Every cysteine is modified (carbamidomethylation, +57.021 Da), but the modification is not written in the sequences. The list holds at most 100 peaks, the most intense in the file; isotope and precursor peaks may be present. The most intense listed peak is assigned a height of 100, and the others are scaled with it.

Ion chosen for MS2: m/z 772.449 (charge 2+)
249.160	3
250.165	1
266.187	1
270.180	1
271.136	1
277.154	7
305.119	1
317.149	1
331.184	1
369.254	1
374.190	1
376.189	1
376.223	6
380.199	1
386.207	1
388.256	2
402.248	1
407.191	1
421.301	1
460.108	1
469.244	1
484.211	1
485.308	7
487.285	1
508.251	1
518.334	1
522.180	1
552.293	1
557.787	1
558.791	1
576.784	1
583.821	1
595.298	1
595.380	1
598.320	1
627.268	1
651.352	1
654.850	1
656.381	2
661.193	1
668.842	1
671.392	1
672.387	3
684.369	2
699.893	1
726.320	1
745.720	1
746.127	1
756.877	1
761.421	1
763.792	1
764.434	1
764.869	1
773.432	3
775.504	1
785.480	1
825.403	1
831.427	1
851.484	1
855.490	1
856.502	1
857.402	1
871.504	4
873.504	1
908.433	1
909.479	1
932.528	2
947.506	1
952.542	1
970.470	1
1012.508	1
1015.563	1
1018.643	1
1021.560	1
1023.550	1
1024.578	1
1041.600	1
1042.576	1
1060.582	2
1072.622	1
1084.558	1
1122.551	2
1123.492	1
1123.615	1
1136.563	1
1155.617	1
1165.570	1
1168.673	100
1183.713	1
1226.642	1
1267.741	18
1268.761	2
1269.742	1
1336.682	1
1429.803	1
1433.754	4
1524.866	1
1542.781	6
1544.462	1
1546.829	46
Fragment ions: y3+ 388.256; y4+ 485.308; y5+ 671.392; y7+ 871.504; y9+ 1168.673; y10+ 1267.741; b2+ 277.154; b3+ 376.223; b7+ 873.504; b7-H2O+ 855.490; a2+ 249.160; int. PK[Lactyl]SLW 684.369; a2+ M+1 250.165
Proposed peptide: LYVPK[Lactyl]SLWPQIK (confidence 75%)
Neutral mass: 1542.883 Da

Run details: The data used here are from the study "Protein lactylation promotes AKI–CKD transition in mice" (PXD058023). The material is from Mus musculus. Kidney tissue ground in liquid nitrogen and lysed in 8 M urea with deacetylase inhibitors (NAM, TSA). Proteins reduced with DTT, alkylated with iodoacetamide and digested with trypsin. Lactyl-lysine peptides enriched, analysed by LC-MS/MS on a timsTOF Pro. Sample details: material: kidney. Enzyme: trypsin. Instrument | timsTOF Pro. Processing: isotope clusters collapsed and converted to charge 1; other peaks left as measured.